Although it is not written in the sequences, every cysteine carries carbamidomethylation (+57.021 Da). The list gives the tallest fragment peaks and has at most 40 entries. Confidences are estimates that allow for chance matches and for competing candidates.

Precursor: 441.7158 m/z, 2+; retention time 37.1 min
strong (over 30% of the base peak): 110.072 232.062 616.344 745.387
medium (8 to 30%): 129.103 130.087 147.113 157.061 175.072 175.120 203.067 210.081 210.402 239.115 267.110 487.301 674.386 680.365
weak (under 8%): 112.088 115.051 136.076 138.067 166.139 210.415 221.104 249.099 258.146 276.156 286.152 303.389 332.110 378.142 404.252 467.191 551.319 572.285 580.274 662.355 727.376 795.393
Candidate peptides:
#1 SDEFKEK (90%)
Modifications: none
Elemental formula: C38H59N9O15
Calculated mass: 881.4131 Da
Matched intensity: 19%
Backbone bonds with an ion: 6 of 6
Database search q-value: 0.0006
Source protein: Aspartyl-tRNA synthetase, mitochondrial, isoform D (AspRS-m, M9PDL2)
Protein's organism: Drosophila melanogaster
Observed mass: 881.417 Da
Matched peaks:
y1+: 147.113
y2+: 276.156
y3+: 404.252
y4+: 551.319
y5+: 680.365
y6+: 795.393
b2+: 203.067
b3+: 332.110
y1-H2O+: 129.103
y1-NH3+: 130.087
y2-H2O+: 258.146
y5-H2O+: 662.355
a2+: 175.072

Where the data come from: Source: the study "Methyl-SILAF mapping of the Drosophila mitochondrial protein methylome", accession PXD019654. The sample is from Drosophila melanogaster. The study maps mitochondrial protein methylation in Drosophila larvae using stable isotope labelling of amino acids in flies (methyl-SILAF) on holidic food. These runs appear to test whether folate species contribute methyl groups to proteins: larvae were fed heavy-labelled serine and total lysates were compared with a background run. The protease here was trypsin. Ion dissociation was performed by HCD.